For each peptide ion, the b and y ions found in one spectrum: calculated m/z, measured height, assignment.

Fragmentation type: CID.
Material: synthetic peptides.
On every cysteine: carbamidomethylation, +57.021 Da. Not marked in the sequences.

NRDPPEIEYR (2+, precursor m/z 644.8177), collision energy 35
mass 271.15, rel 6, label b2
mass 338.18, rel 37, label y2
mass 355.17, rel 1, label b6++
mass 355.18, rel 1, label y5++
mass 386.18, rel 71, label b3
mass 403.71, rel 1, label y6++
mass 452.23, rel 2, label y7++
mass 467.22, rel 1, label y3
mass 476.23, rel 1, label b8++
mass 483.23, rel 1, label b4
mass 509.75, rel 1, label y8++
mass 557.76, rel 1, label b9++
mass 580.28, rel 13, label b5
mass 580.31, rel 13, label y4
mass 587.80, rel 2, label y9++
mass 709.33, rel 12, label b6
mass 709.35, rel 12, label y5
mass 806.40, rel 4, label y6
mass 822.41, rel 3, label b7
mass 903.46, rel 100, label y7
mass 951.45, rel 41, label b8
mass 1018.48, rel 4, label y8
mass 1114.52, rel 3, label b9
mass 1174.59, rel 1, label y9

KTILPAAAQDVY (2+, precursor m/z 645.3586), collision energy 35
mass 182.08, rel 1, label y1
mass 230.15, rel 1, label b2
mass 281.15, rel 4, label y2
mass 343.23, rel 9, label b3
mass 348.23, rel 1, label b7++
mass 383.74, rel 1, label b8++
mass 396.18, rel 2, label y3
mass 447.77, rel 3, label b9++
mass 456.32, rel 100, label b4
mass 505.29, rel 21, label b10++
mass 524.24, rel 6, label y4
mass 553.37, rel 2, label b5
mass 554.82, rel 79, label b11++
mass 595.27, rel 10, label y5
mass 624.41, rel 9, label b6
mass 666.31, rel 2, label y6
mass 695.45, rel 22, label b7
mass 737.35, rel 1, label y7
mass 766.48, rel 14, label b8
mass 834.40, rel 60, label y8
mass 894.54, rel 12, label b9
mass 947.48, rel 12, label y9
mass 1009.57, rel 20, label b10
mass 1060.57, rel 1, label y10
mass 1108.64, rel 18, label b11
mass 1161.61, rel 1, label y11

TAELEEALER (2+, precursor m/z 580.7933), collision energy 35
mass 173.09, rel 12, label b2
mass 175.12, rel 9, label y1
mass 302.13, rel 41, label b3
mass 304.16, rel 39, label y2
mass 309.17, rel 1, label y5++
mass 373.69, rel 2, label y6++
mass 415.22, rel 31, label b4
mass 417.25, rel 43, label y3
mass 430.23, rel 1, label y7++
mass 488.28, rel 43, label y4
mass 494.75, rel 18, label y8++
mass 530.27, rel 4, label y9++
mass 544.26, rel 31, label b5
mass 617.33, rel 71, label y5
mass 673.30, rel 16, label b6
mass 744.34, rel 21, label b7
mass 746.37, rel 100, label y6
mass 857.43, rel 22, label b8
mass 859.45, rel 69, label y7
mass 986.47, rel 16, label b9
mass 988.49, rel 70, label y8
mass 1059.53, rel 1, label y9

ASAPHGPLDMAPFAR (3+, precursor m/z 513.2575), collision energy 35
mass 159.08, rel 1, label b2
mass 175.12, rel 2, label y1
mass 197.12, rel 3, label y3++
mass 230.11, rel 1, label b3
mass 245.64, rel 21, label y4++
mass 246.16, rel 6, label y2
mass 261.13, rel 1, label b6++
mass 281.16, rel 3, label y5++
mass 327.17, rel 3, label b4
mass 346.68, rel 3, label y6++
mass 366.20, rel 2, label b8++
mass 393.22, rel 6, label y3
mass 404.19, rel 2, label y7++
mass 423.71, rel 8, label b9++
mass 460.74, rel 4, label y8++
mass 464.23, rel 2, label b5
mass 489.23, rel 25, label b10++
mass 490.28, rel 100, label y4
mass 509.26, rel 1, label y9++
mass 521.25, rel 1, label b6
mass 524.75, rel 29, label b11++
mass 537.77, rel 2, label y10++
mass 561.31, rel 15, label y5
mass 573.27, rel 3, label b12++
mass 606.30, rel 3, label y11++
mass 618.30, rel 2, label b7
mass 646.81, rel 3, label b13++
mass 654.83, rel 10, label y12++
mass 682.33, rel 2, label b14++
mass 690.35, rel 11, label y13++
mass 692.35, rel 5, label y6
mass 731.38, rel 4, label b8
mass 733.86, rel 3, label y14++
mass 807.38, rel 2, label y7
mass 846.41, rel 6, label b9
mass 977.45, rel 4, label b10
mass 1048.49, rel 8, label b11
mass 1145.54, rel 1, label b12